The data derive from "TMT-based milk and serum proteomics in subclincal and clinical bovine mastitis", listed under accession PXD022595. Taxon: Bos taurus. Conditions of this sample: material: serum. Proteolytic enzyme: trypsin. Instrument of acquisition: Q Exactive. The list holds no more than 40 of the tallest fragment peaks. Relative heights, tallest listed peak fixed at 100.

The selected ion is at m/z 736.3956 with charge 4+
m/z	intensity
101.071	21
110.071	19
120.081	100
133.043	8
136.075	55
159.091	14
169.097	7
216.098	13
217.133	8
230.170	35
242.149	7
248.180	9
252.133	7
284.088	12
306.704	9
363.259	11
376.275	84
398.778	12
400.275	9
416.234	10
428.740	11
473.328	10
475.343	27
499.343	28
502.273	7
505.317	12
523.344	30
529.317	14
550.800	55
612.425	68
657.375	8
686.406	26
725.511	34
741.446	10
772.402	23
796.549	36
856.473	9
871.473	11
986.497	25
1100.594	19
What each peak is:
- 376.275: y1 +K[+229.1629]
- 523.344: y2 +F
- 686.406: y3 +Y
- 416.234: b2 +[+229.1629]-DA
- 529.317: b3 +L
- 657.375: b4 +Q
- 772.402: b5 +D
- 871.473: b6 +V
- 986.497: b7 +D
- 169.097: PA internal
- 242.149: LQ internal
- 101.071: Q immonium
- 120.081: F immonium
- 133.043: C(cam) immonium
- 136.075: Y immonium
- 230.170: cleaved tag
Putative IDs:
1) [+229.1629]-DALQDVDPATQM[+15.9949]LLLNC[+57.0215]LYFK[+229.1629]	probable
Modifications: a TMT 6/10/11-plex tag on the N-terminus, oxidation on M12, carbamidomethylation on C17 and a TMT 6/10/11-plex tag on K21; Molecular formula: C126[13C]8H214N28[15N]2O39S2; Monoisotopic mass: 2941.5335 Da; Precursor mass error: +6.7 ppm; Share of listed intensity explained: 51%; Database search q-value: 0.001; Species: Bos taurus